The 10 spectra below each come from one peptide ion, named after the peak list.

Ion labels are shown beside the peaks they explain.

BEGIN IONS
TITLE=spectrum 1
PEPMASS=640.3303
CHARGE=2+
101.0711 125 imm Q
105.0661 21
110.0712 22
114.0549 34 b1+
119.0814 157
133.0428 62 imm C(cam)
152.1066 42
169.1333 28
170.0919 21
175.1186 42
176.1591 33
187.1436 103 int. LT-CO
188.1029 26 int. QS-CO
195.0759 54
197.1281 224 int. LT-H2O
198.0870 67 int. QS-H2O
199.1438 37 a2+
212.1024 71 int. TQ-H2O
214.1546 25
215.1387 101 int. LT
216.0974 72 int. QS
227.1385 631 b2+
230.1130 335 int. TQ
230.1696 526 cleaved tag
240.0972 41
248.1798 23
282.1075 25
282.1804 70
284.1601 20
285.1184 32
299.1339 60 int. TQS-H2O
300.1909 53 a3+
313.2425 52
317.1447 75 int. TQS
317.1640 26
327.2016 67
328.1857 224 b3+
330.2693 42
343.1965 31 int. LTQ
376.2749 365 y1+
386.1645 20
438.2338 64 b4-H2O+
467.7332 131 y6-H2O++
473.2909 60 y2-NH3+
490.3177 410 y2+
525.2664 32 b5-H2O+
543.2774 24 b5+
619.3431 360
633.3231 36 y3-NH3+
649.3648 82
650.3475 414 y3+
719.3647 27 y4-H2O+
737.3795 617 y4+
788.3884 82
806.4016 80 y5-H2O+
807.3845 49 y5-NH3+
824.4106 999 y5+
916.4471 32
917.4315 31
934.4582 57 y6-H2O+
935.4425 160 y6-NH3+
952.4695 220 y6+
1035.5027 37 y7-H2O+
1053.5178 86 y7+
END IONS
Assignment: (+42.01)-ALTQSSC(+57.02)NK(+229.16)
Confidence in the match: very high
Precursor error: +1.5 ppm
Intensity explained: 82%
Bond coverage: 8 of 8
Protein's organism: Nematostella vectensis

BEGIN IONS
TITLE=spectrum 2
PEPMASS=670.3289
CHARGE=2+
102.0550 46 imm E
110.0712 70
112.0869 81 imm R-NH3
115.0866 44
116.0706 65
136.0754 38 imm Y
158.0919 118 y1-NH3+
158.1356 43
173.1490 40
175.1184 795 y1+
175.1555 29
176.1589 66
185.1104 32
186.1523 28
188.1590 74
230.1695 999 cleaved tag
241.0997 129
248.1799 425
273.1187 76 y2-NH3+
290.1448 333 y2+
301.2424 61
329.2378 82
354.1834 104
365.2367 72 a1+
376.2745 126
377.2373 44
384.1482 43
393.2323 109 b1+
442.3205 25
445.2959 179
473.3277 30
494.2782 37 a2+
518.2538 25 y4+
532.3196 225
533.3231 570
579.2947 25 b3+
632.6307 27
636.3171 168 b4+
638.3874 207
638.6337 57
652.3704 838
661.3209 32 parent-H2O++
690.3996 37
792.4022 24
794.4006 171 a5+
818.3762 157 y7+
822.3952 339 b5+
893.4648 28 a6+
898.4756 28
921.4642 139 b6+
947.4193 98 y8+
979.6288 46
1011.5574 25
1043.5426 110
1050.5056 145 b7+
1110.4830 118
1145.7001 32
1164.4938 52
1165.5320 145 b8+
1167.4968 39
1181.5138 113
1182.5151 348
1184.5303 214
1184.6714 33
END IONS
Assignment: (+229.16)-YEGGWVEDR
Confidence in the match: very high
Precursor error: +1.9 ppm
Intensity explained: 46%
Bond coverage: 8 of 8
Protein's organism: Nematostella vectensis

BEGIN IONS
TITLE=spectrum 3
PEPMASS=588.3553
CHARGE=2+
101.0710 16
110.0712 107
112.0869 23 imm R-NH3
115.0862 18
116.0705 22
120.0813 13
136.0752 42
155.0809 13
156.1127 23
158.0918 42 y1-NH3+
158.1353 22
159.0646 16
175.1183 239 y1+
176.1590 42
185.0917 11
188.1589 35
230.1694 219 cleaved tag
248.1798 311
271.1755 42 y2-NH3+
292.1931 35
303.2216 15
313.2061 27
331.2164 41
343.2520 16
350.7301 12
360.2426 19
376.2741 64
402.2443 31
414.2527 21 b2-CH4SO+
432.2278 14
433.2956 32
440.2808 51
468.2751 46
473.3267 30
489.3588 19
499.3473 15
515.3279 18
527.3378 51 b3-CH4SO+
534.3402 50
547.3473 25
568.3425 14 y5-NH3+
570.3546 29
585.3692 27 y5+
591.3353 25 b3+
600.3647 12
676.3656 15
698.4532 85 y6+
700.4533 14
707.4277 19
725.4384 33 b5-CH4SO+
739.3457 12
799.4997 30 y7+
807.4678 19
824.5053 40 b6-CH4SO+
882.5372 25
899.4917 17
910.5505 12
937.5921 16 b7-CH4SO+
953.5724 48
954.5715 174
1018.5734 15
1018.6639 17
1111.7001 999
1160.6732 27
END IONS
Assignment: (+229.16)-M(+15.99)TIPTVIR
Confidence in the match: high
Precursor error: +1.2 ppm
Intensity explained: 25%
Bond coverage: 4 of 7
Protein's organism: Nematostella vectensis

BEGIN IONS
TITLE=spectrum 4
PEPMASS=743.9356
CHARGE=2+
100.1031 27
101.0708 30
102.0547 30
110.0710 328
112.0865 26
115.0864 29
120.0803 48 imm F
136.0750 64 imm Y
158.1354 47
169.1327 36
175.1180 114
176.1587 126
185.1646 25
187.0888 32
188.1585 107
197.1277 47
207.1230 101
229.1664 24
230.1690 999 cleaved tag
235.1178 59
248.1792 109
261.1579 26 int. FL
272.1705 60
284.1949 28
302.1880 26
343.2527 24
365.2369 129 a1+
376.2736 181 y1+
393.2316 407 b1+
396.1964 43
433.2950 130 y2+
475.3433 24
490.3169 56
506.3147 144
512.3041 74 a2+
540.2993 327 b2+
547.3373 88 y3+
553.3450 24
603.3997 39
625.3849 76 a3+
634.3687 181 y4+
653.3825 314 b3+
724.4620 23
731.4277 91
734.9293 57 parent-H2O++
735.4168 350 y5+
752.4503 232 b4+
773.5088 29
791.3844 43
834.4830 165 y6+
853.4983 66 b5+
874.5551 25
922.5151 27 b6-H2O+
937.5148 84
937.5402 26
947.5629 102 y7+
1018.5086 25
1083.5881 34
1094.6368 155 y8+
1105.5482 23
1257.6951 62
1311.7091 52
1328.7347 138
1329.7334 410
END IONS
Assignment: (+229.16)-YFLVTSNGK(+229.16)
Confidence in the match: very high
Precursor error: -2.1 ppm
Intensity explained: 60%
Bond coverage: 8 of 8
Protein's organism: Nematostella vectensis

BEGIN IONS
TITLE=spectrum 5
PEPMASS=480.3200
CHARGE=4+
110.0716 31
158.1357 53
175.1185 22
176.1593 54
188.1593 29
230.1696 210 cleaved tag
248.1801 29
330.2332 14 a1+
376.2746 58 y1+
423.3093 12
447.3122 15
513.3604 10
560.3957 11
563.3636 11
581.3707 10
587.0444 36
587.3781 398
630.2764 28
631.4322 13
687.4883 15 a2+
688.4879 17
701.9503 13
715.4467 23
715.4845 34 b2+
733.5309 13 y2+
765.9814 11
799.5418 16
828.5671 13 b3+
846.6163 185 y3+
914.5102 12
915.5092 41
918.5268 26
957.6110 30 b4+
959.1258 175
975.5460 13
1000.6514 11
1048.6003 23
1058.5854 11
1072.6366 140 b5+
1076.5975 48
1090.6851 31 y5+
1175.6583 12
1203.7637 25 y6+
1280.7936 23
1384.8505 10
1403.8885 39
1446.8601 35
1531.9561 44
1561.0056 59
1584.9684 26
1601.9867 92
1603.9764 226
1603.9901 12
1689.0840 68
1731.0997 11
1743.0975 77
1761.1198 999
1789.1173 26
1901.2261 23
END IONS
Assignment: (+229.16)-QK(+229.16)IEDIK(+229.16)K(+229.16)
Confidence in the match: very high
Precursor error: +3.9 ppm
Intensity explained: 20%
Bond coverage: 6 of 7
Protein's organism: Nematostella vectensis

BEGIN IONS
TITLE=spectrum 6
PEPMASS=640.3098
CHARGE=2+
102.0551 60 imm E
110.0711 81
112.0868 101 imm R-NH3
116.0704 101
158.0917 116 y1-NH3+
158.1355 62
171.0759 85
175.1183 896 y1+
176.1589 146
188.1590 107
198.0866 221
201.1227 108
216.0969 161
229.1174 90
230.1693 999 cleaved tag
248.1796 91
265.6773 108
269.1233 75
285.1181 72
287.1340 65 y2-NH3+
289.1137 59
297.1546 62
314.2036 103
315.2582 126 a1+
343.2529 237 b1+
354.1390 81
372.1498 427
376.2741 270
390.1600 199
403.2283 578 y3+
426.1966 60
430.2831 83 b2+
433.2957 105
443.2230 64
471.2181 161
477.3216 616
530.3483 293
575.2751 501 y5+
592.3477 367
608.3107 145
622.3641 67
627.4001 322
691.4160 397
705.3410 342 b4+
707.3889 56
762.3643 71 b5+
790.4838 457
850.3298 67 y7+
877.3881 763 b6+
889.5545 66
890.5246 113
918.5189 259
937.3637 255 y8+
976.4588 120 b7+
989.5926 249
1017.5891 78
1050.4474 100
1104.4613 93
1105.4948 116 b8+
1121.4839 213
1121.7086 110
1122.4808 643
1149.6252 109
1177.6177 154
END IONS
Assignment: (+229.16)-LSC(+57.02)DGDVER
Confidence in the match: very high
Precursor error: -2.1 ppm
Intensity explained: 41%
Bond coverage: 7 of 8
Protein's organism: Nematostella vectensis

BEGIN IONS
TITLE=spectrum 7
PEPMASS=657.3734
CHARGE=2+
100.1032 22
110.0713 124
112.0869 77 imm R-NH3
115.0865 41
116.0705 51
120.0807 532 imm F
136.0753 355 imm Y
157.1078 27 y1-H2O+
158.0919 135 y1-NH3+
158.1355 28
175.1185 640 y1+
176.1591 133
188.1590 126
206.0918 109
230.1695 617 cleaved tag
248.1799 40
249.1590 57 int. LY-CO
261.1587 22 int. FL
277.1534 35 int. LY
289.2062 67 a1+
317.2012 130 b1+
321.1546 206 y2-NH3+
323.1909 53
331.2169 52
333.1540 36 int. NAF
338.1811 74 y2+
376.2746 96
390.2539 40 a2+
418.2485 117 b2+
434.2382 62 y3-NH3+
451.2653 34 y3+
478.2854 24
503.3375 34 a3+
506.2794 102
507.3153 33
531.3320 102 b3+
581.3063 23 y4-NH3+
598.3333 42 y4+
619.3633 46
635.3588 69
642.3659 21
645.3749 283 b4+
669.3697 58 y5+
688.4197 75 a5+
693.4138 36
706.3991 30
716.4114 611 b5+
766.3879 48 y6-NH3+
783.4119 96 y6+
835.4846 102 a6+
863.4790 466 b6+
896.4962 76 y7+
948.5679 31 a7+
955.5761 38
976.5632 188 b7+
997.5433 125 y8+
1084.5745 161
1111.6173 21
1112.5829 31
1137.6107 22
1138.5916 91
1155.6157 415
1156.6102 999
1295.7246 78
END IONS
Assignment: (+229.16)-STLNAFLYR
Confidence in the match: very high
Precursor error: -1.5 ppm
Intensity explained: 65%
Bond coverage: 8 of 8
Protein's organism: Nematostella vectensis

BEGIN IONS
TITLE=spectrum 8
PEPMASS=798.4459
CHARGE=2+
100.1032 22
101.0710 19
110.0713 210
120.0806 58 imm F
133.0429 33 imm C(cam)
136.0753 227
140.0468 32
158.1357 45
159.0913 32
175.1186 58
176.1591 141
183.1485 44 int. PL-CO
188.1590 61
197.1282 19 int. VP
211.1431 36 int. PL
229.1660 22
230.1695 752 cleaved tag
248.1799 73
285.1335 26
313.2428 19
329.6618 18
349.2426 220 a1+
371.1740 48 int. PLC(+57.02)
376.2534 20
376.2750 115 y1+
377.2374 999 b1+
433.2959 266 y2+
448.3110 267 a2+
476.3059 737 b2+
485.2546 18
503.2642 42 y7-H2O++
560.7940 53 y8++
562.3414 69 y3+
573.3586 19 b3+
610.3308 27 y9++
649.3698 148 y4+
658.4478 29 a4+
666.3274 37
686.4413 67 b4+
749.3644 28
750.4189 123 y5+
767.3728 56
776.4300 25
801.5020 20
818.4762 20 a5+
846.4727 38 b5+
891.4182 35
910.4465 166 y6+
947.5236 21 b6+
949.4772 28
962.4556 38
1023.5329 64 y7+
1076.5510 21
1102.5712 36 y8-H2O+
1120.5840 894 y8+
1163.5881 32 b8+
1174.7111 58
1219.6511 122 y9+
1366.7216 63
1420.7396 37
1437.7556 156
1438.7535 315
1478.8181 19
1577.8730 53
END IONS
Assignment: (+229.16)-FVPLC(+57.02)TSEGK(+229.16)
Confidence in the match: very high
Precursor error: -1.4 ppm
Intensity explained: 73%
Bond coverage: 9 of 9
Protein's organism: Nematostella vectensis

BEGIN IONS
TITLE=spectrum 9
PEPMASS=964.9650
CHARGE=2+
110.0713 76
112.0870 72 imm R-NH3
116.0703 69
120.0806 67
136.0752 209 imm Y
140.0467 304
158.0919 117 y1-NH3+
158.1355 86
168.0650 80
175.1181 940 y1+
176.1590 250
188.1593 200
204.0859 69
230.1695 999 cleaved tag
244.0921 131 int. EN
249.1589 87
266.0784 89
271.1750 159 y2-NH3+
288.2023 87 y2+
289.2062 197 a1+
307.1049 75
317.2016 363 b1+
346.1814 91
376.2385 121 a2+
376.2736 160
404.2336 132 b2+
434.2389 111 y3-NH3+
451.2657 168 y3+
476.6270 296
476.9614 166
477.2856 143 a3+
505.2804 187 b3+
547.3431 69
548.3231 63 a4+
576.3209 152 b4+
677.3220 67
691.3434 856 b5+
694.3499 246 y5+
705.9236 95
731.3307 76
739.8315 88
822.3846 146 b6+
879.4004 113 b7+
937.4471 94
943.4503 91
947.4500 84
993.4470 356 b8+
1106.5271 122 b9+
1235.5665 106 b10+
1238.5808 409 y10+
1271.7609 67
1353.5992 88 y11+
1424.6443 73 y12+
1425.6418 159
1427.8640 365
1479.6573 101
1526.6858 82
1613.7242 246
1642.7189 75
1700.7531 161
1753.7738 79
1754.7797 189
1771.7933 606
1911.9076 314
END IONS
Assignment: (+229.16)-SSTADMGNIENEYIR
Confidence in the match: very high
Precursor error: +0.3 ppm
Intensity explained: 57%
Bond coverage: 13 of 14
Protein's organism: Nematostella vectensis

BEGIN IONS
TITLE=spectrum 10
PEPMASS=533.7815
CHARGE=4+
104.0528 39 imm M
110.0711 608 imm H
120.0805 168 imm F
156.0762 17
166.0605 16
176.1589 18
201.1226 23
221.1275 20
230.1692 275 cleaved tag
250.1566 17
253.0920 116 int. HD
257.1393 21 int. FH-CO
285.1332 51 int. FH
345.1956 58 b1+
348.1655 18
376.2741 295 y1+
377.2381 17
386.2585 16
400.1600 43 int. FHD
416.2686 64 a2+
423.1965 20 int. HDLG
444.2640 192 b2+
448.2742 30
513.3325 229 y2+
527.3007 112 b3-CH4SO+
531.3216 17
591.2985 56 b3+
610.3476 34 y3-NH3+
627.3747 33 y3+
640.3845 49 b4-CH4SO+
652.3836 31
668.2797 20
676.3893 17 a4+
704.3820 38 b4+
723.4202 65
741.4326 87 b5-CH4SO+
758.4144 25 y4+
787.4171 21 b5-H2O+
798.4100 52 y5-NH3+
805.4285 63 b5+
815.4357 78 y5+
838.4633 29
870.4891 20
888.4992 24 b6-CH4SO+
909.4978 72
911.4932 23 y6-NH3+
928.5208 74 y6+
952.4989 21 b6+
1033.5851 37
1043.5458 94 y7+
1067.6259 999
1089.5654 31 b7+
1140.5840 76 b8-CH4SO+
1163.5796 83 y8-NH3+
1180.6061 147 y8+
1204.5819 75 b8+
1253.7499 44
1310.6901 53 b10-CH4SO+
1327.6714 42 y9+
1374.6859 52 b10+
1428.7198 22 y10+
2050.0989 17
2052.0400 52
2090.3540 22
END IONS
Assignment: (+229.16)-DVM(+15.99)ITFHDLGMNHK(+229.16)
Confidence in the match: very high
Precursor error: +0.4 ppm
Intensity explained: 69%
Bond coverage: 13 of 13
Protein's organism: Nematostella vectensis

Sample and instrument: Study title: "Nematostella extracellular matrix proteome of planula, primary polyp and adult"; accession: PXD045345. Material from Nematostella vectensis was analysed. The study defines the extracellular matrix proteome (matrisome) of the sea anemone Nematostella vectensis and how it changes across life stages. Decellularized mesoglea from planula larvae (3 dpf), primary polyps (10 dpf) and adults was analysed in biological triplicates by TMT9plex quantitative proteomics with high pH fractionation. Protein cleavage by trypsin. Tandem mass spectra were obtained on Q Exactive.